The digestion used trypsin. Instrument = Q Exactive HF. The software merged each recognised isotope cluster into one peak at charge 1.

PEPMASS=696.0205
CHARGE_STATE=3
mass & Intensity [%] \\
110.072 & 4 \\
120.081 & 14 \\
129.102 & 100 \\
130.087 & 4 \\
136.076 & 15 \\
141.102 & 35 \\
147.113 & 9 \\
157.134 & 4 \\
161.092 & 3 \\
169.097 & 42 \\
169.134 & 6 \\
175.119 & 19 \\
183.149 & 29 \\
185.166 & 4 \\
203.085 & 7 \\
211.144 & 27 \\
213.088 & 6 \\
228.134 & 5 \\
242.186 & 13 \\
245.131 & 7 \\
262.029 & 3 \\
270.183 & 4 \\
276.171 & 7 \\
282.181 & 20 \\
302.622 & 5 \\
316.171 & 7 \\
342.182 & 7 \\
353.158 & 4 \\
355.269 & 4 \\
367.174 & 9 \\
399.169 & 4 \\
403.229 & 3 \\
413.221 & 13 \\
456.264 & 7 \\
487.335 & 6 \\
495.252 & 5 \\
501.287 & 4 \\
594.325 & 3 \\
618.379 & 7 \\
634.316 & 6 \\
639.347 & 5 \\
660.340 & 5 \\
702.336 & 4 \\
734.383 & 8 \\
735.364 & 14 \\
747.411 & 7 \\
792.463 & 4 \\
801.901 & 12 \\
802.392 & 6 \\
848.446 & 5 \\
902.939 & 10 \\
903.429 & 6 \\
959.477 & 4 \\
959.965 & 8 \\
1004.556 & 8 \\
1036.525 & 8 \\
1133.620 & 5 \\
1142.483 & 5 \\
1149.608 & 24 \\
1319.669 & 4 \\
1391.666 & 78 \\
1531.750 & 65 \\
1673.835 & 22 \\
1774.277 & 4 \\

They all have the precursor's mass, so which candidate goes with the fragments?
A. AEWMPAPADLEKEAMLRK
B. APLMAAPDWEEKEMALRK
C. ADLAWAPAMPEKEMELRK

The answer is B.

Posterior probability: 99%
Explained peaks: 129.102 y1-H2O, 1531.750 y12, 169.097 b2, 141.102 a2, 1673.835 y14, 282.181 b3, 413.221 b4, 801.901 y13^2+, 902.939 y15^2+, 147.113 y1, 1004.556 y8, 316.171 internal-LMA, 747.411 y6, 342.182 internal-PLM, 618.379 y5, 487.335 y4, 1133.620 y9, 660.340 y10^2+, 399.169 internal-PDW, 959.477 y16^2+, 130.087 y1-NH3, 1319.669 y10